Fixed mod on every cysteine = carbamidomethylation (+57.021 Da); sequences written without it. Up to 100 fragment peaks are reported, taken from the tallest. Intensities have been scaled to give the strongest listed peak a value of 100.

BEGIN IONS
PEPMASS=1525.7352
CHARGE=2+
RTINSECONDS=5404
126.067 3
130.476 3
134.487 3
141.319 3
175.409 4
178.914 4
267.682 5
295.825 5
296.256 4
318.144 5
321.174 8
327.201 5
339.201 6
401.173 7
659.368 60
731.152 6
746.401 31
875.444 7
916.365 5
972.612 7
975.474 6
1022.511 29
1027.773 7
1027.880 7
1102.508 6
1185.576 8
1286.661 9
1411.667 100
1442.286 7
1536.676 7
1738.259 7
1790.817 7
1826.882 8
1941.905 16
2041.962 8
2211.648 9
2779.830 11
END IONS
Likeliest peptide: IVNGQTFSYVDSSLQPEYFESPLQSSK, fairly high
Mods: none | Error: +0.1 ppm | Share of listed intensity explained: 67% | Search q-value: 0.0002 | Order not shown by the fragments: I1-N3, G4-S8, Y9-V10, S12-Q15, P16-E17, P22-Q24, S25-K27
Peak labels: y12 1411.667, y6 659.368, y7 746.401, y9 1022.511, y17 1941.905, y3 321.174, y16 1826.882, y10 1185.576, internal NGQT 401.173, y8 875.444, internal LQP 339.201, y19^2+ 1102.508, b3 327.201

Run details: Source species: Saccharomyces cerevisiae. The study compares the two isoforms of the yeast oligosaccharyltransferase complex, containing either Ost3p or Ost6p, purified from engineered strains that express only one isoform. Mass spectrometry of the purified complexes measured glycosylation site occupancy (after EndoH treatment) and site-specific glycan profiles on the complex glycoproteins Stt3p, Wbp1p and Ost1p. Kinetic assays with synthetic peptides and lipid-linked oligosaccharides were done separately by UPLC. Experimental condition: strain: BY4742 derivative; material: purified oligosaccharyltransferase complex; genotype: OST3 complex only (ost6 deletion, OST3 overexpression, OST4-1D4 tag); extract: tryptic peptides, EndoH deglycosylated. Proteins were cut into peptides with trypsin. Mass spectrometer Q Exactive, fragmentation HCD.